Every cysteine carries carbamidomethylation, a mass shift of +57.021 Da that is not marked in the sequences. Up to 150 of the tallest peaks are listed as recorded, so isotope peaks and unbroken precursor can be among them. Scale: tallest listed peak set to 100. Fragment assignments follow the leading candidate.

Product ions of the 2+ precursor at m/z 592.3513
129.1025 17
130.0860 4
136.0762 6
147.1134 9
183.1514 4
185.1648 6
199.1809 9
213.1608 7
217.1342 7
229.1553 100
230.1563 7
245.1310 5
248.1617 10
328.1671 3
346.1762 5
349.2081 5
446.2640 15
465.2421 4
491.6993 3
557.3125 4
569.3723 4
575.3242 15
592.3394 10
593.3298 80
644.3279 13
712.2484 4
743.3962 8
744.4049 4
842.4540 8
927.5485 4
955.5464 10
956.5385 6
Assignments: 229.1553 = y2+ +PL, 213.1608 = b2+ +VL, 569.3723 = b5+ +VKE, 842.4540 = b8+ +SGE, 955.5464 = b9+ +L, 185.1648 = a2+, 927.5485 = a9+, 230.1563 = y2+ isotope
Top candidate: VLVKESGELPL
Posterior probability: 90%
Modifications: none; Theoretical neutral mass: 1182.6860 Da; Mass error: +1.7 ppm; Cleavages seen: 4 of 10; Measured neutral mass: 1182.688 Da; Order not shown by the fragments: V1-L2, V3-E5, S6-E8, P10-L11

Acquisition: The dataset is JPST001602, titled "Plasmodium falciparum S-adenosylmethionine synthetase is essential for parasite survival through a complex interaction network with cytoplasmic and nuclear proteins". Sample conditions: organism: Plasmodium falciparum; strain: NF54; extract: streptavidin pull-down of biotinylated proteins; method: nanoLC-MS/MS Orbitrap Exploris 480 DDA positive mode. Protease used: trypsin. Precursor fragmentation: HCD.